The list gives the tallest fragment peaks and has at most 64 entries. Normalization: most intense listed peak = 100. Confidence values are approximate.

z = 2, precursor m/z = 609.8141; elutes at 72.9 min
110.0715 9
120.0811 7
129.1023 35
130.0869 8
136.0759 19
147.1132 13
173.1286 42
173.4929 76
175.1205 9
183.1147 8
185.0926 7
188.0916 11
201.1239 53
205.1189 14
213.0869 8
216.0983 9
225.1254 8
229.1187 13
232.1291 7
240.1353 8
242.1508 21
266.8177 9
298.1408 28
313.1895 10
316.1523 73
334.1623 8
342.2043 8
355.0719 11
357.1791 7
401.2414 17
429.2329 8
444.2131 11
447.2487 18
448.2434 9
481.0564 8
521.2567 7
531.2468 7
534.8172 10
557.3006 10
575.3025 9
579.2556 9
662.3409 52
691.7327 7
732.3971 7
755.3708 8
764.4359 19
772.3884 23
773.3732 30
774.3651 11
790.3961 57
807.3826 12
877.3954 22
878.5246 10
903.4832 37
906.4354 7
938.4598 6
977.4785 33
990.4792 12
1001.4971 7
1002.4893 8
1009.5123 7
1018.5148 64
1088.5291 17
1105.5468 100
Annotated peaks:
ion	m/z
y1+ +K	147.11
y5+	662.34
y6+ +Q	790.40
y7+ +L	903.48
y8+ +D	1018.51
y9+ +S	1105.55
b2+ +LS	201.12
b3+ +D	316.15
b4+ +L	429.23
b5+ +Q	557.30
y1-H2O+	129.10
y1-NH3+	130.09
y6-H2O+	772.39
y6-NH3+	773.37
y8-NH3+	1001.50
y9-NH3+	1088.53
b2-H2O+	183.11
b3-H2O+	298.14
a2+	173.13
a4+	401.24
internal-DL	229.12
internal-LQ	242.15
internal-DLQ	357.18
internal-QK[Carboxymethyl]E	444.21
Candidate peptides:
1. LSDLQK[Carboxymethyl]EAEK (prob. 45%)

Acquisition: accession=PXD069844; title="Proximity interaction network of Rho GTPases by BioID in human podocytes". The biological material was derived from Homo sapiens. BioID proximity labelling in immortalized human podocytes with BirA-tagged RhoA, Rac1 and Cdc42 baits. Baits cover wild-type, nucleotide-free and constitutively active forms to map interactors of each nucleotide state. Sample conditions: material: immortalized podocytes, streptavidin pulldown; treatment: BioID bait Cdc42; genotype: wild type. Protein digestion was performed with trypsin. The instrument used was Orbitrap Fusion.